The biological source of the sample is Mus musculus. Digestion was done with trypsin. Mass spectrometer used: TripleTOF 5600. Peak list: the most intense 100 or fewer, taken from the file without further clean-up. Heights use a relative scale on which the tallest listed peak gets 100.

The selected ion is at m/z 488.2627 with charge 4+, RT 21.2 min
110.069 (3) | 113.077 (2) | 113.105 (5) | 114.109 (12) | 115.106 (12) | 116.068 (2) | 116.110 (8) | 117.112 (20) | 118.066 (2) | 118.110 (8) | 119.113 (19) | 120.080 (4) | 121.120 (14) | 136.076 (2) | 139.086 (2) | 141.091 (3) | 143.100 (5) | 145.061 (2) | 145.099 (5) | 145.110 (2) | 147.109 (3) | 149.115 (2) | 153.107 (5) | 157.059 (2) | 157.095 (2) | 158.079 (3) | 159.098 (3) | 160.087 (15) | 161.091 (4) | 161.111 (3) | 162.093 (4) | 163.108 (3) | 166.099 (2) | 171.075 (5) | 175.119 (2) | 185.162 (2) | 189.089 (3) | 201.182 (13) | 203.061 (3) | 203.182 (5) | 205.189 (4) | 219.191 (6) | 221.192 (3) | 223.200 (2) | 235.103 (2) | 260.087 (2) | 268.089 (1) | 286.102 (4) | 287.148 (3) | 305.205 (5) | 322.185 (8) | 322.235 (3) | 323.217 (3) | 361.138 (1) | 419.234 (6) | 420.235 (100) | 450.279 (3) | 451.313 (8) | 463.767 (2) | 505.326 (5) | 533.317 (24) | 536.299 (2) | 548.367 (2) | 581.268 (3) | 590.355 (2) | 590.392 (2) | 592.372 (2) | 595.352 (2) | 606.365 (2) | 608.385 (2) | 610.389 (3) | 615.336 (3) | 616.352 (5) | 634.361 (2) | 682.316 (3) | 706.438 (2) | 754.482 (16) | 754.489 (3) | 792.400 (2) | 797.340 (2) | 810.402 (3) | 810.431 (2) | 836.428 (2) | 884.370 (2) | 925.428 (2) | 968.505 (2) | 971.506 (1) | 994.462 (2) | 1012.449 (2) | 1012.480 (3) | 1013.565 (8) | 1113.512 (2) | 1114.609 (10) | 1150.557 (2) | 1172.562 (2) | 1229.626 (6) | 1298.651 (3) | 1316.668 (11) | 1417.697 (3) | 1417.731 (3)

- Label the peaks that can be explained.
  451.313 (y1 +K(itraq8)) | 754.489 (y3 +FR) | 463.767 (y5^2+ +GD) | 1013.565 (y6 +S) | 1114.609 (y7 +T) | 1229.626 (y8 +D) | 615.336 (y8^2+) | 1316.668 (y9 +S) | 1417.731 (y10 +T) | 420.235 (b1 +(itraq8)-D) | 533.317 (b2 +I) | 634.361 (b3 +T) | 836.428 (b5 +SD) | 590.392 (y2-NH3) | 1298.651 (y9-H2O) | 616.352 (b3-H2O) | 505.326 (a2) | 606.365 (a3) | 145.061 (internal-SG) | 260.087 (internal-SGD) | 113.105 (tag reporter) | 114.109 (tag reporter) | 115.106 (tag reporter) | 116.110 (tag reporter) | 117.112 (tag reporter) | 118.110 (tag reporter) | 119.113 (tag reporter) | 121.120 (tag reporter)

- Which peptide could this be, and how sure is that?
  * (itraq8)-DITSDTSGDFRK(itraq8), very high, 99%

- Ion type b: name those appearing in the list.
  b1, b2, b3 and b5.

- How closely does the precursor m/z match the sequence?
  By calculation the m/z is 488.2652, which means an error of -5.0 ppm.